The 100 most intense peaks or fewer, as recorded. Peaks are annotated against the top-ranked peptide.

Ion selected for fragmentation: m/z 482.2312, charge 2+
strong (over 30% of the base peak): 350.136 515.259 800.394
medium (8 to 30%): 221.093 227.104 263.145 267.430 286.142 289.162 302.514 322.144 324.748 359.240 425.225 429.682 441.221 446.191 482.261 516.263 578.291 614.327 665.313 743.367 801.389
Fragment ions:
m/z 221.09: b2
m/z 322.14: a3
m/z 350.14: b3
m/z 515.26: y5
m/z 516.26: y5 M+1
m/z 614.33: y6
m/z 743.37: y7
Likeliest peptide: GYEVAPDGR - 0.65

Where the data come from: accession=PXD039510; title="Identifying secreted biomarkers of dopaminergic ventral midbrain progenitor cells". The sample was prepared from Homo sapiens. Conditions of this sample: method: label-free LC-MS/MS, Q Exactive HF-X. Proteins were cut into peptides with trypsin. For these spectra the fragmentation method was HCD.